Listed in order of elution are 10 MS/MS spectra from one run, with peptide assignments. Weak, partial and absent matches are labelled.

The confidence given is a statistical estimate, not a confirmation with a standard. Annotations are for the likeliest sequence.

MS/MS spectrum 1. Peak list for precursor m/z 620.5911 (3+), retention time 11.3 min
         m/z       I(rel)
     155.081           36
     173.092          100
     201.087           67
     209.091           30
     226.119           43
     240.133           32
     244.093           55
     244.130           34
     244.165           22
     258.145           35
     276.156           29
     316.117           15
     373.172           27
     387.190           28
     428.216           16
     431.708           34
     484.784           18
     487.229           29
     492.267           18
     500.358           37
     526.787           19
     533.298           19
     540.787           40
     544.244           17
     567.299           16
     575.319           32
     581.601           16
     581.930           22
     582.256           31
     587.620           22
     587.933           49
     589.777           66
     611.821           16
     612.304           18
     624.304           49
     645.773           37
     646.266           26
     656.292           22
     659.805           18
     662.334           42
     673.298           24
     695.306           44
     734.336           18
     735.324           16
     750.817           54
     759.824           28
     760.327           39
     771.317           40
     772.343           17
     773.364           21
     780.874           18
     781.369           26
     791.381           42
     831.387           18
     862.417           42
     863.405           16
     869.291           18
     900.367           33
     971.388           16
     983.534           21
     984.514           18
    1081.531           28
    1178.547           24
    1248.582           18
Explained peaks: y2 (276.156), y4 (533.298), y5 (662.334), y6 (791.381), y7 (862.417), y7(2+) (431.708), b2 (244.130), b3 (373.172), b7 (869.291), y2-H2O (258.145), y3-H2O (387.190), y6-H2O (773.364), y8-H2O(2+) (487.229), y11-H3PO4(2+) (645.773), y12-H3PO4(2+) (695.306), y13-H3PO4(2+) (759.824), b2-H2O (226.119), b6-H3PO4 (656.292), b7-H3PO4 (771.317), b8-H3PO4 (900.367), b9-H3PO4 (971.388), precursor-H3PO4(3+) (587.933), int(DEA) (316.117), y13-H3PO4(2+) 13C (760.327)
Candidate: DKEVS[+79.9663]DDEAEEKEEK
ID confidence: fairly confident
Calculated monoisotopic mass: 1858.7357 Da; Intensity explained: 40%; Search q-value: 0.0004

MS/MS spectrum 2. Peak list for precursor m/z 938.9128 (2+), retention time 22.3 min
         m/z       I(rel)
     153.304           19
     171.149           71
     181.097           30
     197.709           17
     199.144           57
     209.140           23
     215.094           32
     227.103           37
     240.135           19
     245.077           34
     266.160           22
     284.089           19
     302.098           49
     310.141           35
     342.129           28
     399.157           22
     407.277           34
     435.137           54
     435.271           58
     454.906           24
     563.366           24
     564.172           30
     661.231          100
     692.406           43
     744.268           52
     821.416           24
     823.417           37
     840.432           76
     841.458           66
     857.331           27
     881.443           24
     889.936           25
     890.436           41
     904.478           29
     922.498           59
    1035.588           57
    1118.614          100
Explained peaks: y4 (435.137), y5 (564.172), y6 (661.231), b2 (199.144), b4 (435.271), b5 (563.366), b6 (692.406), b8 (922.498), b9 (1035.588), y2-H2O (245.077), y3-H2O (302.098), y7-H3PO4 (744.268), b10-H3PO4 (1118.614), a2 (171.149), a4 (407.277), int(PE) (227.103), int(HK) (266.160), int(PED) (342.129)
Candidate: VVVHKETEIT[+79.9663]PEDGED
ID confidence: confident
Calculated monoisotopic mass: 1875.8139 Da; Intensity explained: 61%; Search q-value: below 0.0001

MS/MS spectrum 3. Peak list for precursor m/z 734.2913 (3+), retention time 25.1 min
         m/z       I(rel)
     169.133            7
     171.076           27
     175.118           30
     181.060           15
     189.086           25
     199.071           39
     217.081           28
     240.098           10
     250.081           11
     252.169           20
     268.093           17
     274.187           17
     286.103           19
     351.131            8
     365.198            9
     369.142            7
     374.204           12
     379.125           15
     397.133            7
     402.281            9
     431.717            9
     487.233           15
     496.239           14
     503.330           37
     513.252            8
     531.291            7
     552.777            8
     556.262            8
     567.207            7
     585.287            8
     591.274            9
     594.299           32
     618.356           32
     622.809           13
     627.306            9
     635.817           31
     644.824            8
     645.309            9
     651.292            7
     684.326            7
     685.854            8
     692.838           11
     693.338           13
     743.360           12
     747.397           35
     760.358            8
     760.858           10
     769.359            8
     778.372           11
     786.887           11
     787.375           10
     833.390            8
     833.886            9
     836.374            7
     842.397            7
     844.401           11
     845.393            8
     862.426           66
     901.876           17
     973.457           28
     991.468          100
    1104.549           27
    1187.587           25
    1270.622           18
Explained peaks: y1 (175.118), y2 (274.187), y3 (402.281), y4 (503.330), y4(2+) (252.169), y5 (618.356), y6 (747.397), y6(2+) (374.204), y7 (862.426), y7(2+) (431.717), y8 (991.468), y8(2+) (496.239), y9 (1104.549), y9(2+) (552.777), b2 (217.081), y6-H2O(2+) (365.198), y7-NH3 (845.393), y8-H2O (973.457), y8-H2O(2+) (487.233), y10-H3PO4 (1187.587), y10-H3PO4(2+) (594.299), y11-H3PO4(2+) (644.824), b2-H2O (199.071), b3-H2O (286.103), a2 (189.086)
Candidate: ESSES[+79.9663]TNTT[+79.9663]IEDEDTKVR
ID confidence: tentative
Next best: ESSEST[+79.9663]NTT[+79.9663]IEDEDTKVR (doubtful); ESS[+79.9663]ESTNTT[+79.9663]IEDEDTKVR (doubtful); ES[+79.9663]SESTNTT[+79.9663]IEDEDTKVR (doubtful)
The doubt is over which residue is modified.

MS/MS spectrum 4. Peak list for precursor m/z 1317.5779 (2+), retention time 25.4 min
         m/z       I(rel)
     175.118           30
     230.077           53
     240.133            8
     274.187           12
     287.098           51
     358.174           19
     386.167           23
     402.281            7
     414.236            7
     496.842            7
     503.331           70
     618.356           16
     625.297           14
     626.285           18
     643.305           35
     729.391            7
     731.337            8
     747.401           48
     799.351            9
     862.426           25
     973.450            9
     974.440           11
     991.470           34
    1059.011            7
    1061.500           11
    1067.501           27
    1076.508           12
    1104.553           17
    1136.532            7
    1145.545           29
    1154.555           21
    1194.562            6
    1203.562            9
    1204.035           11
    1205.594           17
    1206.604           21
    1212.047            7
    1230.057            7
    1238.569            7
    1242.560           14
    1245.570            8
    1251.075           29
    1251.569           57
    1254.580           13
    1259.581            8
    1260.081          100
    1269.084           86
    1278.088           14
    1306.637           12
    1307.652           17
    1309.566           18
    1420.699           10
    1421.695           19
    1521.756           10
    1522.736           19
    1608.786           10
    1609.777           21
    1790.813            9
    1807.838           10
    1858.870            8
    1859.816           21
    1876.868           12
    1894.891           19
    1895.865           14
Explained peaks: y1 (175.118), y2 (274.187), y3 (402.281), y4 (503.331), y5 (618.356), y6 (747.401), y7 (862.426), y8 (991.470), y9 (1104.553), y10 (1205.594), y11 (1306.637), y12 (1420.699), y13 (1521.756), y14 (1608.786), b2 (230.077), b3 (287.098), b4 (386.167), b6 (643.305), y6-H2O (729.391), y8-H2O (973.450), y8-NH3 (974.440), b6-H2O (625.297), b6-NH3 (626.285), b8-H3PO4 (799.351), a4 (358.174), int(GVKE) (414.236), y10 13C (1206.604), y11 13C (1307.652)
Candidate: NDGVKESS[+79.9663]ESTNTTIEDEDTKVR
ID confidence: tentative
Next best: NDGVKES[+79.9663]SESTNTTIEDEDTKVR (tentative); NDGVKESSES[+79.9663]TNTTIEDEDTKVR (doubtful)
The doubt is over which residue is modified.

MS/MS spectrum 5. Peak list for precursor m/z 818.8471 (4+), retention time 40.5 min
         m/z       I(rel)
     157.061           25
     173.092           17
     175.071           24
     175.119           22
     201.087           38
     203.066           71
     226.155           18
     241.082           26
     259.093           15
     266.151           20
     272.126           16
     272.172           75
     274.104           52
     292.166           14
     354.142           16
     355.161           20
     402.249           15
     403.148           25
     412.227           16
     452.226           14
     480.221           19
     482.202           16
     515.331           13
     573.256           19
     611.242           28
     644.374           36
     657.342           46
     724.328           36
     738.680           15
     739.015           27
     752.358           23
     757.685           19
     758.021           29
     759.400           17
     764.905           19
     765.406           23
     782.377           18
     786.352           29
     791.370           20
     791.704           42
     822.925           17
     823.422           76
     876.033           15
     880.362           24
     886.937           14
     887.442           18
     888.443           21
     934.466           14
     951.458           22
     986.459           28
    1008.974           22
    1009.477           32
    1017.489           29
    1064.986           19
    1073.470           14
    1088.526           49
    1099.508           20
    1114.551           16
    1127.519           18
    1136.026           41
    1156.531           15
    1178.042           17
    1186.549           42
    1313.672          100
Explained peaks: y1 (175.119), y3 (402.249), y4 (515.331), y5 (644.374), y6 (759.400), y7 (888.443), y8 (1017.489), y9 (1088.526), y11 (1313.672), y11(2+) (657.342), y13(2+) (764.905), y15(2+) (886.937), y16(2+) (951.458), y17(2+) (1008.974), b2 (203.066), b3 (274.104), b4 (403.148), y20-H3PO4(2+) (1136.026), y21-H3PO4(2+) (1186.549), a2 (175.071), int(DGV) (272.126), y13(2+) 13C (765.406), y15(2+) 13C (887.442), y17(2+) 13C (1009.477)
Candidate: SDAEEDGVTGS[+79.9663]QDEEDSKPKAEEDEILNR
ID confidence: fairly confident
Calculated monoisotopic mass: 3271.3525 Da; Intensity explained: 45%

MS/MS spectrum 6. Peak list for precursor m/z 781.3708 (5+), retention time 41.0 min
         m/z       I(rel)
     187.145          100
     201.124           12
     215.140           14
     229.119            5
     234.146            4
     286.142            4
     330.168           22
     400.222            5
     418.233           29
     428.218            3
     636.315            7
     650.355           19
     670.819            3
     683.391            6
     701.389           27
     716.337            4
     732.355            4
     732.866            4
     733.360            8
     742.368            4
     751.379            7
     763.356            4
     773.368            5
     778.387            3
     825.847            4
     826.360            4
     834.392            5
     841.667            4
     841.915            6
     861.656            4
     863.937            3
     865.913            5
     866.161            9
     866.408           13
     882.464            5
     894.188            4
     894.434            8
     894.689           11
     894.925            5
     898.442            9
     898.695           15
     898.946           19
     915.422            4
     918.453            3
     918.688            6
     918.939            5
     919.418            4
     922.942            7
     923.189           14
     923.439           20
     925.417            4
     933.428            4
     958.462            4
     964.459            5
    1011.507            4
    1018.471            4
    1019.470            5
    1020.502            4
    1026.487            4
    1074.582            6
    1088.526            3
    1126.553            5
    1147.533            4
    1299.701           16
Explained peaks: y2 (234.146), y4 (418.233), y7 (701.389), y11 (1074.582), y13 (1299.701), y13(2+) (650.355), y29(3+) (1018.471), b2 (215.140), b3 (330.168), y4-H2O (400.222), y20-NH3(2+) (1011.507), b17-H2O(2+) (866.408), a2 (187.145), int(ID-CO) (201.124), int(ID) (229.119), int(DLG) (286.142)
Candidate: TIDLGAAAHYTGDKAS[+79.9663]PDQNASTHTPQSSAKPSVPSSK
ID confidence: doubtful
Next best: TIDLGAAAHYTGDKASPDQNAS[+79.9663]THTPQSSAKPSVPSSK (doubtful); TIDLGAAAHYTGDKASPDQNASTHT[+79.9663]PQSSAKPSVPSSK (doubtful)
The doubt is over which residue is modified.

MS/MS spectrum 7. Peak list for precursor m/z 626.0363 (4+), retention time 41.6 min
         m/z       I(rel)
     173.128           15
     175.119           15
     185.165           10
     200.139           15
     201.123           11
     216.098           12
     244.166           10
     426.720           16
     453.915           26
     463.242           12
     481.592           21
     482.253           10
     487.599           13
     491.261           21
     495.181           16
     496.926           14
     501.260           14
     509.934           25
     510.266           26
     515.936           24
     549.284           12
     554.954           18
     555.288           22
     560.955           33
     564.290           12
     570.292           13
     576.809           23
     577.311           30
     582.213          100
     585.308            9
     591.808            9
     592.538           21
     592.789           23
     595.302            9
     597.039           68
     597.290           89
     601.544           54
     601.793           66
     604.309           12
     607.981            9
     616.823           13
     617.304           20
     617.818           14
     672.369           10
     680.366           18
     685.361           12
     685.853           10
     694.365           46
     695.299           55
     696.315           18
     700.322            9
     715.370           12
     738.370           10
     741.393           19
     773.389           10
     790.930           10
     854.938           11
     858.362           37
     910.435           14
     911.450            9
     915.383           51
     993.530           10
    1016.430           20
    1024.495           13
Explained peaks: y1 (175.119), y3 (495.181), y4 (582.213), y5 (695.299), y6 (858.362), y7 (915.383), y8 (1016.430), b10-H2O(2+) (601.793), b13-H3PO4(2+) (694.365), b16-H3PO4(2+) (854.938), precursor-H3PO4(4+) (601.544)
Candidate: EGNVRVS[+79.9663]RELAGHTGYLSC[+57.0215]C[+57.0215]R
ID confidence: fairly confident
Calculated monoisotopic mass: 2500.1101 Da; Intensity explained: 33%; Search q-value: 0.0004

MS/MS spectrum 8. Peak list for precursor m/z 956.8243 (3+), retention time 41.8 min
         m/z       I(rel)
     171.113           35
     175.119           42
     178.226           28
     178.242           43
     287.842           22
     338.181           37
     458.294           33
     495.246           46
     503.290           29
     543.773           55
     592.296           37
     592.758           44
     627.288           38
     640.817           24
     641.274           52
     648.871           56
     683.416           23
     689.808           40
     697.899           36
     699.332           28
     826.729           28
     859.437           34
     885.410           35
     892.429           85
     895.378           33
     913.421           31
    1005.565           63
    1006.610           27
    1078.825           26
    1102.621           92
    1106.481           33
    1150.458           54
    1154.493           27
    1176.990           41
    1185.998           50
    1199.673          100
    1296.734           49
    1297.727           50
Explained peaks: y4 (458.294), y6 (683.416), y9 (1005.565), y9(2+) (503.290), y10 (1102.621), y11 (1199.673), y12 (1296.734), y12(2+) (648.871), b10(2+) (592.758), b11(2+) (641.274), b12(2+) (689.808), b8-H3PO4 (892.429), b9-H3PO4(2+) (495.246), b10-H3PO4(2+) (543.773), b11-H3PO4(2+) (592.296), b12-H3PO4(2+) (640.817), int(ISH) (338.181), y12 13C (1297.727)
Candidate: VISHDRDS[+79.9663]PPPPPPPPPPPQPQPTLK
ID confidence: leaning
Next best: VIS[+79.9663]HDRDSPPPPPPPPPPPQPQPTLK (doubtful)
The doubt is over which residue is modified.

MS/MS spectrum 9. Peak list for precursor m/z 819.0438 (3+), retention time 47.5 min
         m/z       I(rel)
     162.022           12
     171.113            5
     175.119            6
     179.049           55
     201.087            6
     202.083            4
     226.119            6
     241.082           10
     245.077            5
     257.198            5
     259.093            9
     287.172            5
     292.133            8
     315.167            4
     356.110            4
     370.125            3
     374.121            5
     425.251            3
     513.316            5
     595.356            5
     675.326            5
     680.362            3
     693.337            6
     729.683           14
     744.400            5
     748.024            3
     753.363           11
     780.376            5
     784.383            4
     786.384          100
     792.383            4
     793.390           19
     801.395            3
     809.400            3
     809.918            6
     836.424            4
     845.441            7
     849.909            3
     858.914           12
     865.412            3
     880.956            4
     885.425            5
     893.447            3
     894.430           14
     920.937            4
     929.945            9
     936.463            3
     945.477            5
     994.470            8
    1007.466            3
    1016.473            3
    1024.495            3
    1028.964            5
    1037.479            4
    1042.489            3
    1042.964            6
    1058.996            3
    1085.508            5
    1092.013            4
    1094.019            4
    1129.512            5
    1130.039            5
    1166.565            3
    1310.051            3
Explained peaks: y1 (175.119), y5 (513.316), y11(2+) (680.362), y13(2+) (809.400), b2 (171.113), y14-NH3(2+) (865.412), y15-NH3(2+) (929.945), y16-NH3(2+) (994.470), y17-H3PO4(2+) (1037.479), y18-H3PO4(2+) (1094.019), b19-H3PO4(2+) (1092.013), precursor-H3PO4(3+) (786.384)
Candidate: VALS[+79.9663]EEEEEERFEREPAVAR
ID confidence: fairly confident
Calculated monoisotopic mass: 2454.1064 Da; Intensity explained: 31%; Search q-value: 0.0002

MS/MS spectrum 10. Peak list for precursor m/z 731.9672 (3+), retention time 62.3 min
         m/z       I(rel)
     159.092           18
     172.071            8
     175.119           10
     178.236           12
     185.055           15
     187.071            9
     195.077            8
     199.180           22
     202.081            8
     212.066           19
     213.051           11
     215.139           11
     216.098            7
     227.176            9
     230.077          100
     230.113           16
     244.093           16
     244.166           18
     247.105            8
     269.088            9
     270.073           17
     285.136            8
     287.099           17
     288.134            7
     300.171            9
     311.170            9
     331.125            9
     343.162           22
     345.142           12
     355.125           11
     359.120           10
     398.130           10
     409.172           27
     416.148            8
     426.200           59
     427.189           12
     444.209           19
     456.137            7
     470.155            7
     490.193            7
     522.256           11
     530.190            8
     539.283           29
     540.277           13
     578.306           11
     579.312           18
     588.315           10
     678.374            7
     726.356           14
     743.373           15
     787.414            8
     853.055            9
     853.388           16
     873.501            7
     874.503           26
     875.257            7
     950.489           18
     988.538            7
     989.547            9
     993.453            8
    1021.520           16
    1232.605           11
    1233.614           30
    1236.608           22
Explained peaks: y2 (247.105), y5 (490.193), b2 (230.077), b3 (343.162), b4 (444.209), b6 (743.373), y3-NH3 (287.099), y6-NH3 (530.190), b2-H2O (212.066), b2-NH3 (213.051), b4-H2O (426.200), b5-H2O (539.283), a2 (202.081), int(GN) (172.071), int(GE) (187.071), int(LT) (215.139), int(DQ-CO) (216.098), int(DQ) (244.093), int(WT) (288.134), int(LW) (300.171), int(SDQ) (331.125), int(QDD) (359.120), immonium W (159.092)
Candidate: DNLTLWTSDQQDDDGGEGNN
ID confidence: fairly confident
Calculated monoisotopic mass: 2192.8730 Da; Intensity explained: 45%; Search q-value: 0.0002

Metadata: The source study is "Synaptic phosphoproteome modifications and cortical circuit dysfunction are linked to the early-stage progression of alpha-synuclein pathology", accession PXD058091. The biological material was derived from Mus musculus. Cortex homogenized in ammonium bicarbonate with inhibitors, acetone precipitated, reduced/alkylated (iodoethanol), barocycler trypsin digestion, C18 desalting, PolyMAC phosphopeptide enrichment; nanoLC C18 160-min gradient, Orbitrap Fusion Lumos DDA HCD. Sample conditions: strain: C57; material: sensorimotor cortex homogenate; treatment: monomeric alpha-synuclein (control); time: 3 months post-injection; extract: phosphopeptide enrichment (PolyMAC). Proteolytic enzyme: trypsin. These are HCD spectra acquired on Orbitrap Fusion Lumos.